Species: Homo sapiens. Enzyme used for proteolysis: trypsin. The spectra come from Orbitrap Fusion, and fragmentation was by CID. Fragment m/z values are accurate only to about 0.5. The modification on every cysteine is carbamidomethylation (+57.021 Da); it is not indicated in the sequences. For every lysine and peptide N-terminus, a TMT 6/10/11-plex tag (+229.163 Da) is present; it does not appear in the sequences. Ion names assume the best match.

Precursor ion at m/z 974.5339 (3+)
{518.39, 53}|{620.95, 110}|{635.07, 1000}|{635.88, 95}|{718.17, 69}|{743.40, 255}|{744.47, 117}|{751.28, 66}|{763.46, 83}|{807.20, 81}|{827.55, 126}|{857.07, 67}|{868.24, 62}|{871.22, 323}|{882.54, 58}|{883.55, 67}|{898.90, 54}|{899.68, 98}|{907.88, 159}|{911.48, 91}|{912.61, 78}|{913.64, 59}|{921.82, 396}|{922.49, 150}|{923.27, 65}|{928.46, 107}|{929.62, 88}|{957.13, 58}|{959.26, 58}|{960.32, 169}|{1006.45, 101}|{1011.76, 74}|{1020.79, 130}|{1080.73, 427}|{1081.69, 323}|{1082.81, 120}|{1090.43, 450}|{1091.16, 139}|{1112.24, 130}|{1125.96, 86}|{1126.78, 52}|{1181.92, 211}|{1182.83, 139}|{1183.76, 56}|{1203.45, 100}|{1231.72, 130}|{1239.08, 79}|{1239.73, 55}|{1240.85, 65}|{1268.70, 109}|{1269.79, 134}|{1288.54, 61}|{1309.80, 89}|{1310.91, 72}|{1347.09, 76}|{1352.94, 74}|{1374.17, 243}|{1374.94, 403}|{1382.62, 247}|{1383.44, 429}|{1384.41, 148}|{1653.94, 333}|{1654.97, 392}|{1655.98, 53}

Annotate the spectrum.
mz,ion
882.54,y8
1080.73,y10 +PT
1181.92,y11 +T
1309.80,y13 +GA
1653.94,y16 +PCS
827.55,y16^2+
1006.45,y17^2+ +K
1090.43,y19^2+ +PA
518.39,b4
743.40,b6 +PQ
911.48,b8 +PA
1268.70,b9 +K
635.07,b9^2+
763.46,b11^2+ +PC
807.20,b12^2+ +S
871.22,b14^2+ +GA
921.82,b15^2+ +T
1020.79,b17^2+ +PT
1125.96,b19^2+ +PL
1239.08,b21^2+ +LL
1288.54,b22^2+ +V
1374.17,b24^2+ +GD
1011.76,b17-H2O^2+
883.55,a8
1240.85,a9
744.47,b6 isotope
1081.69,y10 isotope
1182.83,y11 isotope
1310.91,y13 isotope
1654.97,y16 isotope

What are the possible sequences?
GSSGPQPAKPCSGATPTPLLLVGDR
Estimated probability: 99%

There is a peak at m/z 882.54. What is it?
The signal at m/z 882.54 corresponds to y8, namely the last 8 residues (PLLLVGDR), charge 1+.